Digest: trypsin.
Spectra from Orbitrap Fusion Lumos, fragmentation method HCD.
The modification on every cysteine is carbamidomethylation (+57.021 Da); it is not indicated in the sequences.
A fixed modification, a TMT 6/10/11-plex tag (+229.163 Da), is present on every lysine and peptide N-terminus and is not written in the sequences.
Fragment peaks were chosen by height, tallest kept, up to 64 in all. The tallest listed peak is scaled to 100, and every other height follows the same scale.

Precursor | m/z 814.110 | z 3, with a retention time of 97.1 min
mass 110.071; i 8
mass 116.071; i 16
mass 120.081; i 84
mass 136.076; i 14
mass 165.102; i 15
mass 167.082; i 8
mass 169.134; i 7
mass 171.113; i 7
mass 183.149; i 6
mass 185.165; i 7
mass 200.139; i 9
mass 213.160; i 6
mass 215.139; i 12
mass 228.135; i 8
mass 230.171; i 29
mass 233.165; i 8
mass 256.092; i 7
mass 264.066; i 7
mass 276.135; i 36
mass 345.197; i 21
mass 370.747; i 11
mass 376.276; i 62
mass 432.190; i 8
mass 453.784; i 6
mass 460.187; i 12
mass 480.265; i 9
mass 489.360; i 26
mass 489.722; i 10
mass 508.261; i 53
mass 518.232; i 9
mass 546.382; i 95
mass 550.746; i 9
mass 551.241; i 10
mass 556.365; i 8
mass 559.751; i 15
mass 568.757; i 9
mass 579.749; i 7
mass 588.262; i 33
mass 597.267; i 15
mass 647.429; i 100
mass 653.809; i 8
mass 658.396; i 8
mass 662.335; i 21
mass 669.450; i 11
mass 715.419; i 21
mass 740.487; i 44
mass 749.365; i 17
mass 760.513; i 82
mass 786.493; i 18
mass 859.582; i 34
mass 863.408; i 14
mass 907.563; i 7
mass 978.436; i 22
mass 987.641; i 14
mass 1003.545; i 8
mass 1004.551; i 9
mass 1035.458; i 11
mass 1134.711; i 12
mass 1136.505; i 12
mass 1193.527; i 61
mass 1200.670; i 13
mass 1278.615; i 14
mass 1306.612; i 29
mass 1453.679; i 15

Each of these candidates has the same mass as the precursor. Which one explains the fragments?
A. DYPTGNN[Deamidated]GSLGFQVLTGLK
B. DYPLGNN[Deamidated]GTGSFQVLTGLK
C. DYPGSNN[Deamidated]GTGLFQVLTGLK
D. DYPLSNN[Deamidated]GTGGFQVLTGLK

C, namely DYPGSNN[Deamidated]GTGLFQVLTGLK. Matched b and y ions by option: 13 for A, 12 for B, 19 for C and 12 for D.

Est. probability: 0.98
Interpreted peaks:
y1	376.276
y2	489.360
y3	546.382
y4	647.429
y5	760.513
y6	859.582
y7	987.641
y8	1134.711
b1	345.197
b2	508.261
b4	662.335
b5	749.365
b6	863.408
b7	978.436
b8	1035.458
b9	1136.505
b10	1193.527
b11	1306.612
b12	1453.679
a2	480.265
a11	1278.615
internal GL	171.113
internal VL-CO	185.165
internal QV-CO	200.139
internal VL	213.160
internal LT	215.139
internal QV	228.135
internal FQ	276.135
imm. F	120.081
imm. Y	136.076
whole tag	230.171